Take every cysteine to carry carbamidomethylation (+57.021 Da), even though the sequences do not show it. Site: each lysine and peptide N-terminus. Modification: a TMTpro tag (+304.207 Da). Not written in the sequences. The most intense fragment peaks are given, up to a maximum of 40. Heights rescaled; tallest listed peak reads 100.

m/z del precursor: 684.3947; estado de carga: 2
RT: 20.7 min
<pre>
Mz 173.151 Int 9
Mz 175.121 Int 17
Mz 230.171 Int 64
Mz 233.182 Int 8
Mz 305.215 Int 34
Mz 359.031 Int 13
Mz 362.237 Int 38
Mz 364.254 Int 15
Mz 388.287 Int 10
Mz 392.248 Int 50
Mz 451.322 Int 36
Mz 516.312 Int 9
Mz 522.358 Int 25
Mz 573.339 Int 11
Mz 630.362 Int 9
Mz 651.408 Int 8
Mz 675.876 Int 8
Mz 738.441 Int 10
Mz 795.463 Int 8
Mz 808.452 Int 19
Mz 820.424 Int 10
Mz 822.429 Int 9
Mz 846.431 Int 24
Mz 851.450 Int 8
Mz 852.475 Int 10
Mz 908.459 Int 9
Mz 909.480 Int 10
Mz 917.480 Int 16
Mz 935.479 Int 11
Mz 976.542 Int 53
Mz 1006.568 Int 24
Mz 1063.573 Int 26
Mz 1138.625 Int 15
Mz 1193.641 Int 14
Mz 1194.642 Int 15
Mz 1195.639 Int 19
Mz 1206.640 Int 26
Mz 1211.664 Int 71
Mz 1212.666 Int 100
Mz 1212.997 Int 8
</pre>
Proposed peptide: GPGGGSEAK
Certainty: almost certain, 99%
Formula: C46[13C]14H100N12[15N]4O19
Mass error: +3.4 ppm
Explained intensity: 32%
Bond coverage: 8 of 8
From protein: Inactive phospholipase C-like protein 1 (Plcl1, Q3USB7)
Organism: Mus musculus
Annotated peaks:
305.22	cleaved tag
362.24	b1+
451.32	y1+
516.31	b3+
522.36	y2+
573.34	b4+
630.36	b5+
651.41	y3+
675.88	p-NH3++
738.44	y4+
795.46	y5+
846.43	b7+
852.48	y6+
909.48	y7+
917.48	b8+
1006.57	y8+

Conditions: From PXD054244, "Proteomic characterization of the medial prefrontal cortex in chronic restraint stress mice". Source species: Mus musculus. The sample: material: medial prefrontal cortex. Enzyme used for proteolysis: trypsin. What were the spectra measured on? Orbitrap Fusion Lumos.